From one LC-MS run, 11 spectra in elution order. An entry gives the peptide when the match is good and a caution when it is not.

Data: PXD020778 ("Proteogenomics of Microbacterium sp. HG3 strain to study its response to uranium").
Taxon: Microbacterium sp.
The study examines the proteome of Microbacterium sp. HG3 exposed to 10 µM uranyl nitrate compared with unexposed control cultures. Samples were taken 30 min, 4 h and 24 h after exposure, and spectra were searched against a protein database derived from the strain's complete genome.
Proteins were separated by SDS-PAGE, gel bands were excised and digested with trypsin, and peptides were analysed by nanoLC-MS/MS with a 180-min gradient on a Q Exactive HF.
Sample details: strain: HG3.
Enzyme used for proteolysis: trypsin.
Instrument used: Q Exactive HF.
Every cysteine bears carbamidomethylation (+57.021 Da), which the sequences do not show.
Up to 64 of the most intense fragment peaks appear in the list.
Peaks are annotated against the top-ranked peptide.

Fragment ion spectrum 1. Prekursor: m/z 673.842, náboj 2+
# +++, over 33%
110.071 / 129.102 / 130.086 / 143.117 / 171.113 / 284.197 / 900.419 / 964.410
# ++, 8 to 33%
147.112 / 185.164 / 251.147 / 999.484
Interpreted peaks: y8 at 964.410, b2 at 171.113, b3 at 284.197, y8-CH4SO at 900.419, y9-CH4SO at 999.484, a2 at 143.117
Candidate sequences: {"AVIVGM[Oxidation]QVDQDR": "90%"}
Mods: oxidation on M6; Calculated mass: 1345.6660 Da; Neutral mass: 1345.669 Da; Order taken from the database: A1-V2, G5-R12

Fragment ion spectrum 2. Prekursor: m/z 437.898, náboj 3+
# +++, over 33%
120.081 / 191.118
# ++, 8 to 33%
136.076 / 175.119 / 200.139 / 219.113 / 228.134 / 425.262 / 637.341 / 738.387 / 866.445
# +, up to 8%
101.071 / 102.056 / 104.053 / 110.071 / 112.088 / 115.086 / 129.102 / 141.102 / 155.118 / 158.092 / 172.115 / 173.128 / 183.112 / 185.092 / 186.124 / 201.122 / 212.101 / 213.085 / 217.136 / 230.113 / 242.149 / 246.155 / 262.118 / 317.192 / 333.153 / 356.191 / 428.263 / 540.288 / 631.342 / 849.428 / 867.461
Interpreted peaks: y1 at 175.119, y3 at 425.262, y4 at 540.288, y5 at 637.341, y6 at 738.387, y7 at 866.445, b2 at 219.113, b3 at 333.153, y1-NH3 at 158.092, y7-NH3 at 849.428, a2 at 191.118, int(PD-CO) at 185.092, int(NL-CO) at 200.139, int(QT-H2O) at 212.101, int(PD) at 213.085, int(NL) at 228.134, int(QT) at 230.113, int(LQ) at 242.149, int(FN) at 262.118, int(NLQ) at 356.191, Imm-Q at 101.071, Imm-H at 110.071, Imm-R-NH3 at 112.088, Imm-F at 120.081
Candidate sequences: {"AFNLQTPDHLR": "99%"}
Mods: none; Calculated mass: 1310.6731 Da; Neutral mass: 1310.672 Da; Order taken from the database: A1-F2, H9-L10

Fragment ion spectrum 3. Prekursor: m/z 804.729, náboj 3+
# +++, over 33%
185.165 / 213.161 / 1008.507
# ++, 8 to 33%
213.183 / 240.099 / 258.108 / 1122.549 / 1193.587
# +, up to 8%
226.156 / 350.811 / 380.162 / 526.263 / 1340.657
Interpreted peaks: y4 at 526.263, y8 at 1008.507, y9 at 1122.549, y10 at 1193.587, y11 at 1340.657, b2 at 213.161, a2 at 185.165, int(PK) at 226.156, int(EQ-H2O) at 240.099, int(EQ) at 258.108
Candidate sequences: {"IVEQGTVDETFANPKQEYTSR": "90%"}
Mods: none; Calculated mass: 2411.1605 Da; Neutral mass: 2411.165 Da; Order taken from the database: I1-V2, E3-T10, P14-E17, Y18-R21

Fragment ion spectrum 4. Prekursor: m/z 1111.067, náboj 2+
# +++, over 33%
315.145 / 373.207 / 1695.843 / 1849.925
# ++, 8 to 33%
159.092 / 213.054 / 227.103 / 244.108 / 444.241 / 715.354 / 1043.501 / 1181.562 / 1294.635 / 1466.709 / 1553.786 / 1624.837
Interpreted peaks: y3 at 373.207, y4 at 444.241, y7 at 715.354, y10 at 1043.501, b2 at 244.108, b3 at 315.145, int(PE) at 227.103, Imm-W at 159.092
Candidate sequences: {"WGAVIAASTAHINVDEAAAPEK": "90%"}
Mods: none; Calculated mass: 2220.1175 Da; Neutral mass: 2220.119 Da; Order taken from the database: W1-G2, V4-I12, N13-D15, E16-A18, P20-K22

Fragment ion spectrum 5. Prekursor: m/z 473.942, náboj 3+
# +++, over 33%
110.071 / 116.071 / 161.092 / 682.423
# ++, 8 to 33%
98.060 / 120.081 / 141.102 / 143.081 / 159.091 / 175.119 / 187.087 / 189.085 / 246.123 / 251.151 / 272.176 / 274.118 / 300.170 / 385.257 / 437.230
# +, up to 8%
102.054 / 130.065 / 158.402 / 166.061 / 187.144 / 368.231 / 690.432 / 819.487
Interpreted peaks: y1 at 175.119, y3 at 385.257, y6 at 682.423, y7 at 819.487, b2 at 189.085, y3-NH3 at 368.231, a2 at 161.092, int(LH) at 251.151, int(IW-CO) at 272.176, int(IW) at 300.170, int(WLH) at 437.230, Imm-H at 110.071, Imm-W at 159.091
Candidate sequences: {"STIWLHPSIPLR": "65%", "STIWIHPSIPLR": "15%", "STLWLHPSIPLR": "15%"}
Mass alone cannot separate the I and L versions.
Neutral mass: 1418.804 Da

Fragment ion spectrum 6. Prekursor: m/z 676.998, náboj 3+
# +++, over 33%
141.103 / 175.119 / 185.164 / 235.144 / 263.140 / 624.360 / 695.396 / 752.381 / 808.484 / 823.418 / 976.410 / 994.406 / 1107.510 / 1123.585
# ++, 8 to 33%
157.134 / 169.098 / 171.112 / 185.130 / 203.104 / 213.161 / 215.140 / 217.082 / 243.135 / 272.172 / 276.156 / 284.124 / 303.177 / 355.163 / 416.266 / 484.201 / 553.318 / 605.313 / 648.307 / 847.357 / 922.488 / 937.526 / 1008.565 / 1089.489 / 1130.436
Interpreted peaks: y2 at 276.156, y5 at 605.313, y6 at 752.381, y7 at 823.418, y8 at 922.488, b8 at 994.406, b7-H2O at 847.357, b9-H2O at 1089.489, a2 at 203.104
Candidate sequences: {"ETEARYDEIVAFSEIEK": "90%"}
Mods: none; Calculated mass: 2027.9688 Da; Neutral mass: 2027.972 Da; Order taken from the database: E1-E8, S13-I15, E16-K17

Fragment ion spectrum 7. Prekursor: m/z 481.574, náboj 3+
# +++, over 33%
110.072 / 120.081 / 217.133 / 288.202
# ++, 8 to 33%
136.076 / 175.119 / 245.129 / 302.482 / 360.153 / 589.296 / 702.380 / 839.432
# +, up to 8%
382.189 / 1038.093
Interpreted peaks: y1 at 175.119, y2 at 288.202, y5 at 589.296, y6 at 702.380, y7 at 839.432, b2 at 245.129, b3 at 360.153, a2 at 217.133, int(PFH) at 382.189, Imm-H at 110.072, Imm-F at 120.081
Candidate sequences: {"PFDPFHLADDLR": "99%"}
Mods: none; Calculated mass: 1441.6990 Da; Neutral mass: 1441.700 Da; Order taken from the database: P1-F2, P4-F5, A8-D10

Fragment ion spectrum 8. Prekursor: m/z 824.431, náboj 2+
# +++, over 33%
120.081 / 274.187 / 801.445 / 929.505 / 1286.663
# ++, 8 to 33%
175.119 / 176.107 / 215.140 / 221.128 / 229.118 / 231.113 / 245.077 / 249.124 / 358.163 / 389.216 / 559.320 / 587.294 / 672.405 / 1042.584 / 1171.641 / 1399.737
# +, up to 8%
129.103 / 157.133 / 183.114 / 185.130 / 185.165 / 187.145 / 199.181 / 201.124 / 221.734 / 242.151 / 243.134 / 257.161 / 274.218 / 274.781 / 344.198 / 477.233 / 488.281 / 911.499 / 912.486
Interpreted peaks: y1 at 175.119, y2 at 274.187, y3 at 389.216, y4 at 488.281, y5 at 559.320, y6 at 672.405, y7 at 801.445, y8 at 929.505, y9 at 1042.584, y10 at 1171.641, y11 at 1286.663, y12 at 1399.737, b2 at 249.124, b4 at 477.233, y2-NH3 at 257.161, y8-H2O at 911.499, y8-NH3 at 912.486, b2-H2O at 231.113, b3-H2O at 344.198, a2 at 221.128, int(IA-CO) at 157.133, int(IA) at 185.130, int(TL-CO) at 187.145, int(LD-CO) at 201.124, int(TL) at 215.140, int(LD) at 229.118, int(LQ) at 242.151, int(EL) at 243.134, int(DE) at 245.077, int(LDE) at 358.163, Imm-F at 120.081
Candidate sequences: {"FTLDELQEIAVDVR": "99%"}
Mods: none; Calculated mass: 1646.8516 Da; Neutral mass: 1646.847 Da; Order taken from the database: F1-T2

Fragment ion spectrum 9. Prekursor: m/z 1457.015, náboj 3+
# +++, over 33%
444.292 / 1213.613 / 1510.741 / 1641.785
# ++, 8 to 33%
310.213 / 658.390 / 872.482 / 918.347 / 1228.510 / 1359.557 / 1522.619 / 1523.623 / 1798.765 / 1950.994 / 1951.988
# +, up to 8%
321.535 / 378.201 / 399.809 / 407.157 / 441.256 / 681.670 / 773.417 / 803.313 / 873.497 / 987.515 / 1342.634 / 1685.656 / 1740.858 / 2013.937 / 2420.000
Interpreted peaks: y4 at 444.292, y6 at 658.390, y7 at 773.417, y8 at 872.482, y9 at 987.515, y11 at 1213.613, y12 at 1342.634, y14 at 1510.741, y15 at 1641.785, y16 at 1740.858, y18 at 1950.994, b7 at 803.313, b8 at 918.347, b11 at 1228.510, b12 at 1359.557, b13 at 1522.619, b14 at 1685.656, b15 at 1798.765, y7-H2O 2+ at 378.201, int(PLV) at 310.213, int(YNE) at 407.157, int(PLVM) at 441.256, b13 M+1 at 1523.623, y18 M+1 at 1951.988
Candidate sequences: {"MYGGQHEDPNVMYYITLYNEPLVMPAEPEDVDVDGIVR": "90%"}
Mods: none; Calculated mass: 4368.0065 Da; Neutral mass: 4368.023 Da; Order taken from the database: M1-E7, P9-V11, T16-E20, P21-L22, P25-A26, P28-E29, V33-D34, G35-R38

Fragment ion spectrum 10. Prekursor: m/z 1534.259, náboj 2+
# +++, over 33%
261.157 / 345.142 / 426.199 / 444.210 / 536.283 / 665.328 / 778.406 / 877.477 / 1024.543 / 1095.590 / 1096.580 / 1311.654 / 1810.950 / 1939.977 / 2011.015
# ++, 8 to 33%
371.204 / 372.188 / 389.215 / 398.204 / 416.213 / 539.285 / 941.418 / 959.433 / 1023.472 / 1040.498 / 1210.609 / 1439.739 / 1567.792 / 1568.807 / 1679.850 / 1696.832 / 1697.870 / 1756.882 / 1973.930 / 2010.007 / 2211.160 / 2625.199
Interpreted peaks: y3 at 261.157, y4 at 389.215, y5 at 536.283, y6 at 665.328, y7 at 778.406, y8 at 877.477, y9 at 1024.543, y10 at 1095.590, y11 at 1210.609, y12 at 1311.654, y13 at 1439.739, y14 at 1567.792, y15 at 1696.832, y18 at 2010.007, b3 at 345.142, b4 at 444.210, b9 at 959.433, b16 at 1756.882, y4-H2O at 371.204, y4-NH3 at 372.188, y15-NH3 at 1679.850, y20-H2O 2+ at 1096.580, b4-H2O at 426.199, b5-H2O at 539.285, b9-H2O at 941.418, b10-H2O at 1040.498, a4 at 416.213, y14 M+1 at 1568.807
Candidate sequences: {"ETNVLDDATVAELEKQTDAFVLEFQGGK": "99%"}
Mods: none; Calculated mass: 3066.5033 Da; Neutral mass: 3066.503 Da; Order taken from the database: E1-N3, L5-T9, A11-L13, G26-K28

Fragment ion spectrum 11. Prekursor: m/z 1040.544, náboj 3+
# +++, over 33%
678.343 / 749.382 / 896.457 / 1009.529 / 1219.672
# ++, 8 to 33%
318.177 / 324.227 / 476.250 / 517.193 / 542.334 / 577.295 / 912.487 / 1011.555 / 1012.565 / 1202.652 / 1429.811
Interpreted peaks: y3 at 318.177, y5 at 476.250, y6 at 577.295, y7 at 678.343, y8 at 749.382, y9 at 896.457, y10 at 1009.529, y12 at 1219.672, y14 at 1429.811, b9 at 912.487, b10 at 1011.555, y12-NH3 at 1202.652, int(LPL) at 324.227, int(PLLFA) at 542.334
Candidate sequences: {"AVLGNLSAWVYGTGADDPLPLLFATTGTNGK": "90%"}
Mods: none; Calculated mass: 3118.5975 Da; Neutral mass: 3118.610 Da; Order taken from the database: A1-W9, Y11-D17, P18-L19, P20-L21, G27-T28, N29-K31